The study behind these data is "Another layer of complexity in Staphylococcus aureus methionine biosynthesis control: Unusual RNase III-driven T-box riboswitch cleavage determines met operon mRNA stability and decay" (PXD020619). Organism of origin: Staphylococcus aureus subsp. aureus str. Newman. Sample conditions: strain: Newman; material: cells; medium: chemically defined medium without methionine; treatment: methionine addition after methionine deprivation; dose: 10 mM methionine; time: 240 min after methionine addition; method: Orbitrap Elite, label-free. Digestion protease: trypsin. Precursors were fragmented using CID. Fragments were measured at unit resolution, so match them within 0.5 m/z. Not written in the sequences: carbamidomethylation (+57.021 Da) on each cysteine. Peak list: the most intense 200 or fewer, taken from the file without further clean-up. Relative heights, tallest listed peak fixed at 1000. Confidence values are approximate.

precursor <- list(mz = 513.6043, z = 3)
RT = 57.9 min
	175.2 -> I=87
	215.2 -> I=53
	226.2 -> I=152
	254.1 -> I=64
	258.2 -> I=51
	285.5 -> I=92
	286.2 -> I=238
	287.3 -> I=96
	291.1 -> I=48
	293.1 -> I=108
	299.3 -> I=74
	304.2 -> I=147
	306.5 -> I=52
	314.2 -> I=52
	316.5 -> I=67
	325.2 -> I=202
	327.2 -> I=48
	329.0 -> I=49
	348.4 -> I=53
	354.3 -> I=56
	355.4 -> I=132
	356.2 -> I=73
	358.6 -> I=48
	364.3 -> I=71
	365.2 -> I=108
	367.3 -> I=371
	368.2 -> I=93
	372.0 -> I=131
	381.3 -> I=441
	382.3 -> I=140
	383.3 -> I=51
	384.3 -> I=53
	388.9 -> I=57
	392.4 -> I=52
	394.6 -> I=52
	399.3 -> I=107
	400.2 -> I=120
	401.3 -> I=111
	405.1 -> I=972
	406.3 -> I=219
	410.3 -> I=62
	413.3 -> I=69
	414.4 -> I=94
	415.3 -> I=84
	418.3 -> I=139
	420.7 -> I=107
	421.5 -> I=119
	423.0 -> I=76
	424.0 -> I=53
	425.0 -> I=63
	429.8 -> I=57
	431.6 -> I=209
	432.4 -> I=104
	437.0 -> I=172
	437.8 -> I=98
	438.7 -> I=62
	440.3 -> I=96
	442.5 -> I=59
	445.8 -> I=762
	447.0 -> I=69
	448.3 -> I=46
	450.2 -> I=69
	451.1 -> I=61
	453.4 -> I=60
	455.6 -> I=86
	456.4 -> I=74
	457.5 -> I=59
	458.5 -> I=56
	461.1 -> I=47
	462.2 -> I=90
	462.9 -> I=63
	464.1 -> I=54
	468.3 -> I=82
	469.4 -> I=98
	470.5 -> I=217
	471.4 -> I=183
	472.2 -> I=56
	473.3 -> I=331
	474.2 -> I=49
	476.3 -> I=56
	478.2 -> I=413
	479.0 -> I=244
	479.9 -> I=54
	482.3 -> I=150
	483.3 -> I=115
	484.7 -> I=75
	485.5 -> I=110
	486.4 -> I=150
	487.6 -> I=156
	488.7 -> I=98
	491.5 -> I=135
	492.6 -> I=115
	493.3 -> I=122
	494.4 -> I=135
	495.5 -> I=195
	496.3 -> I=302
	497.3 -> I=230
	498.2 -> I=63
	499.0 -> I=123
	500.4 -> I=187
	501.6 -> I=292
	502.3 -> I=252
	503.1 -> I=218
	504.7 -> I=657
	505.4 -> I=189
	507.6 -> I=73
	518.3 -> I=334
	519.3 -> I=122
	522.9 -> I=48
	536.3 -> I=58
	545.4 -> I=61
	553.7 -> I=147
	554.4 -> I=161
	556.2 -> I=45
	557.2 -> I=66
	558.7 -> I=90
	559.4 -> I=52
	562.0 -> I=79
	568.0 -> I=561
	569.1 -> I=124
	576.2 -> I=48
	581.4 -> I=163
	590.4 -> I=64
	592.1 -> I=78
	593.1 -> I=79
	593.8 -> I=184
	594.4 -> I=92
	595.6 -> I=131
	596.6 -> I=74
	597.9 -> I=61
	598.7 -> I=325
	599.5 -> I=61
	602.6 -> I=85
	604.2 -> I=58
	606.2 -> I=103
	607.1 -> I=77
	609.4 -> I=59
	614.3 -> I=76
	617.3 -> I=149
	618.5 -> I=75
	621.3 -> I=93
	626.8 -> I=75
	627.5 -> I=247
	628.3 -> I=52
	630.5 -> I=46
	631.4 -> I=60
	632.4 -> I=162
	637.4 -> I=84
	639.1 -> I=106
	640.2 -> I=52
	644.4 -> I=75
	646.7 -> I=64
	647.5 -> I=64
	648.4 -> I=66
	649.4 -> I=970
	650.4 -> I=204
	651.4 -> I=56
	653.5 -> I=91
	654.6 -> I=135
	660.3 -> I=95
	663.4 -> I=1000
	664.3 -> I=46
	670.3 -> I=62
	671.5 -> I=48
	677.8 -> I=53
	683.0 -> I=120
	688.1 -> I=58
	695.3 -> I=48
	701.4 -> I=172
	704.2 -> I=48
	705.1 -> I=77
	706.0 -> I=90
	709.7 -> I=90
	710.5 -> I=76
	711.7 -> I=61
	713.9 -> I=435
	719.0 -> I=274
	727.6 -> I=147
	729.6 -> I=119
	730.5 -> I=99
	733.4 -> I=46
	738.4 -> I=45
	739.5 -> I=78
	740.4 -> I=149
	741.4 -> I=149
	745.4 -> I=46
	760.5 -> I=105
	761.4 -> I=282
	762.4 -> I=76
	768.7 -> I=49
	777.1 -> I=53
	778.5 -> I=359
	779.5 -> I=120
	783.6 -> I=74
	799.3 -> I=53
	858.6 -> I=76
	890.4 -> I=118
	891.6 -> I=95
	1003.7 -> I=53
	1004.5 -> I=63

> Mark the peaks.
175.2 y1+ +R; 304.2 y2+ +E; 405.1 y3+ +T; 518.3 y4+ +L; 649.4 y5+ +M; 778.5 y6+ +E; 706.0 y11++; 761.4 b6+; 381.3 b6++; 890.4 b7+ +E; 445.8 b7++; 568.0 b9++ +ML; 683.0 b11++ +TE; 406.3 y3+ 13C; 519.3 y4+ 13C; 650.4 y5+ 13C; 762.4 b6+ 13C; 779.5 y6+ 13C

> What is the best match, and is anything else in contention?
KRAELYEMLTER
Confidence in the match: secure

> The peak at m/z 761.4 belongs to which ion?
At m/z 761.4 the ion is b6+, which denotes the first 6 residues (KRAELY), charge 1+.

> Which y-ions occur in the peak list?
y1, y2, y3, y4, y5, y6 and y11.